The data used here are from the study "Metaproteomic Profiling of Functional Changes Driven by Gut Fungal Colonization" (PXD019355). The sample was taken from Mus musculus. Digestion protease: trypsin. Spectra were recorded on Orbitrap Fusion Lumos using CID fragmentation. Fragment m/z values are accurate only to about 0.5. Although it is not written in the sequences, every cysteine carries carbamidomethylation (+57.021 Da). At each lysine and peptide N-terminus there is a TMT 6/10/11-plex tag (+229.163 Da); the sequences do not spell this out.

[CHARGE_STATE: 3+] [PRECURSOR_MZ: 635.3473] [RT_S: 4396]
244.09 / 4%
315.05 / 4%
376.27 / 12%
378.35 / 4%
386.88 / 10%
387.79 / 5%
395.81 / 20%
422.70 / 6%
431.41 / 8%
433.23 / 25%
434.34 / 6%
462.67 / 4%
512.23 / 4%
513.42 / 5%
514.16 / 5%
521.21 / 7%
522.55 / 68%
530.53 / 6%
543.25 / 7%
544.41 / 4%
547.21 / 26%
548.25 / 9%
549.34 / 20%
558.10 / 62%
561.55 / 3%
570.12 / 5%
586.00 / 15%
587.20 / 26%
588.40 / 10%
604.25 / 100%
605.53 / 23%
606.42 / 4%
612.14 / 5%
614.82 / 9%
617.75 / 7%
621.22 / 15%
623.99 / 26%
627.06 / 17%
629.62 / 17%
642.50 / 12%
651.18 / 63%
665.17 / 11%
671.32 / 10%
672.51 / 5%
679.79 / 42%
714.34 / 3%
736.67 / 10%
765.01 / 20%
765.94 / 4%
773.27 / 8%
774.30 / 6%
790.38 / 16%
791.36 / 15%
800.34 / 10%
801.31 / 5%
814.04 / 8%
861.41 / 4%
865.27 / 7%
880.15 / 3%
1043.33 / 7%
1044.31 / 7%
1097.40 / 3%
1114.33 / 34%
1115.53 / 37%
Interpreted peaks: 376.27 is y1; 395.81 is y5++; 433.23 is y2; 434.34 is y2 isotope; 522.55 is b7++; 543.25 is b3; 547.21 is y3; 548.25 is y3 isotope; 558.10 is b8++; 587.20 is y4-NH3; 604.25 is y4; 629.62 is p-H2O+++; 651.18 is b9++; 671.32 is b4; 672.51 is b4 isotope; 679.79 is b10++; 736.67 is b11++; 765.01 is b12++; 773.27 is y5-NH3; 790.38 is y5; 800.34 is b5; 801.31 is b5 isotope; 861.41 is y6; 1043.33 is b7
Ranking:
* TVLQENEAWGNGK (0.99)
Mods: only the fixed ones
Molecular formula: C78[13C]8H136N20[15N]2O26
Precursor error: -0.2 ppm
Explained intensity: 60%
Backbone bonds with an ion: 9 of 12
Protein match: Mucin-2 (Fcgbp, E9Q9C6)
Observed mass: 1903.020 Da
Termini: one end was not made by the enzyme
Residues the ladder does not order: T1-L3, N6-E7